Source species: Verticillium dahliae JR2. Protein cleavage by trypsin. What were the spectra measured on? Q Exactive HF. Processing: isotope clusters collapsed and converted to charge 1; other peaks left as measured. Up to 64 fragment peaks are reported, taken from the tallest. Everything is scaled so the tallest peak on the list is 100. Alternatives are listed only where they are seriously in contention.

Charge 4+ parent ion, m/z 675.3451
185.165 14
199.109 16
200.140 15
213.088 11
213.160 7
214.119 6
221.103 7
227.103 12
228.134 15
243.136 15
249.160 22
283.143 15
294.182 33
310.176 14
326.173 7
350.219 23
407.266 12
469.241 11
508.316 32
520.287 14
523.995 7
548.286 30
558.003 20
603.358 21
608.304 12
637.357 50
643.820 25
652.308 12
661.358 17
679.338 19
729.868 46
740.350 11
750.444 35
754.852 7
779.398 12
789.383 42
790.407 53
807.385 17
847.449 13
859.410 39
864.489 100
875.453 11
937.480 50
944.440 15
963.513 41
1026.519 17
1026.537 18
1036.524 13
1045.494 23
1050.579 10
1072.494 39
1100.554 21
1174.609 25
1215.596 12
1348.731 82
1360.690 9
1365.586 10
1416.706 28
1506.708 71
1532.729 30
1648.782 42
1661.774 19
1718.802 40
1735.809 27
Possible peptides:
#1 VLHIDRNDHYGGEAASVNLETLFK (prob. 99%)
PTMs: none
Molecular formula: C119H184N34O38
Calculated mass: 2697.3511 Da
Precursor error: +0.1 ppm
Explained intensity: 49%
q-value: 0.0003
Protein match: Rab GDP dissociation inhibitor (BJF96_g142, A0A2J8CHB7)
Residues: 33-56
Precursor neutral mass: 2697.351 Da
Assignments:
  185.165 a2
  200.140 internal NL-CO
  213.160 b2
  214.119 internal VN
  228.134 internal NL
  243.136 internal LE
  294.182 y2
  310.176 y5-H2O^2+
  350.219 b3
  407.266 y3
  508.316 y4
  637.357 y5
  652.308 b11-NH3^2+
  661.358 y12^2+
  750.444 y6
  789.383 b14^2+
  847.449 y7-NH3
  859.410 b16-H2O^2+
  864.489 y7
  963.513 b8
  1050.579 y9
  1100.554 b9
  1360.690 y13-H2O
  1506.708 b13
  1648.782 b15
  1718.802 b16-NH3
  1735.809 b16